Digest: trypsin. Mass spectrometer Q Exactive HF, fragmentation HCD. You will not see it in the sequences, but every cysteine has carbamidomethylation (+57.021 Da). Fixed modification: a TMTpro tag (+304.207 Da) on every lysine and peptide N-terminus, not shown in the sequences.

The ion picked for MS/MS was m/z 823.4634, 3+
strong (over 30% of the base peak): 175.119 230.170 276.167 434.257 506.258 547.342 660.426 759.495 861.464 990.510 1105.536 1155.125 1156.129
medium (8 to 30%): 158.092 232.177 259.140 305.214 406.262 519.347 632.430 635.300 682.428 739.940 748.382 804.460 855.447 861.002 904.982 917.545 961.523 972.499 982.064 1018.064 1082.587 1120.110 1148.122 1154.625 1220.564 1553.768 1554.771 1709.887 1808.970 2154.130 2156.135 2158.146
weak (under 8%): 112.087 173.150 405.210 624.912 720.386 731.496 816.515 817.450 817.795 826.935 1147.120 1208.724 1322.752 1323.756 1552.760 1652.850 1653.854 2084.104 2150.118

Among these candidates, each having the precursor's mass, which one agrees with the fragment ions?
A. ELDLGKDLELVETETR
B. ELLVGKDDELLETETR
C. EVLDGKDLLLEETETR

B
In terms of matched b and y ions, the counts are 11 for A, 29 for B and 11 for C.

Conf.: 0.99
Fragment assignments: 175.119 y1, 276.167 y2, 405.210 y3, 506.258 y4, 635.300 y5, 748.382 y6, 861.464 y7, 990.510 y8, 1105.536 y9, 1220.564 y10, 826.935 y11++, 1709.887 y12, 855.447 y12++, 1808.970 y13, 904.982 y13++, 961.523 y14++, 1018.064 y15++, 434.257 b1, 547.342 b2, 660.426 b3, 759.495 b4, 816.515 b5, 624.912 b6++, 682.428 b7++, 739.940 b8++, 804.460 b9++, 861.002 b10++, 917.545 b11++, 982.064 b12++, 158.092 y1-NH3, 259.140 y2-NH3, 972.499 y8-H2O, 406.262 a1, 519.347 a2, 632.430 a3, 731.496 a4, 720.386 internal GKDD, 112.087 imm. R-NH3, 305.214 intact tag